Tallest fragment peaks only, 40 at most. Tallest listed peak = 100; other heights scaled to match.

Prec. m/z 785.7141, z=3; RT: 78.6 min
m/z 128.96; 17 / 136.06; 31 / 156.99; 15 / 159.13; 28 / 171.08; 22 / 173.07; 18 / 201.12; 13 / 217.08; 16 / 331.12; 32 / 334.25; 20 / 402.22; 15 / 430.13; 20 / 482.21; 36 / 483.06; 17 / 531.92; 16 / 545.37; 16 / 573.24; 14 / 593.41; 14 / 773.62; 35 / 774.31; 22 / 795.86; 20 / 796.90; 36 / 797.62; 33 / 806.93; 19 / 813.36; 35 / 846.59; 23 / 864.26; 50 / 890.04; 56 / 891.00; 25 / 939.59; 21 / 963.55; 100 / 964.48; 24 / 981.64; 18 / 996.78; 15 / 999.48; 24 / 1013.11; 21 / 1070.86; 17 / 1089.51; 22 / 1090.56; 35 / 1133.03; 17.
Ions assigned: 482.21 y4; 846.59 y7; 796.90 y13²⁺; 531.92 y13³⁺; 890.04 y14²⁺; 963.55 y15²⁺; 1013.11 y16²⁺; 217.08 b2; 331.12 b3; 430.13 b4; 156.99 y1-H2O; 402.22 a4; 159.13 immonium W
ID: TDNVFWGEHFEFHNLPPLR (highly likely, 90%)
Mods: none
Precursor mass error: -1.2 ppm
Matched intensity: 40%
Backbone bonds with an ion: 7 of 18
Organism: Mus musculus
Measured neutral mass: 2354.120 Da

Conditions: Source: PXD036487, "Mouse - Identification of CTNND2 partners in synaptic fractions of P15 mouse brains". Source species: Mus musculus. Protease used: trypsin. The instrument was Orbitrap Fusion, and the fragmentation method was HCD. Expect fragment mass errors of up to 0.5 m/z.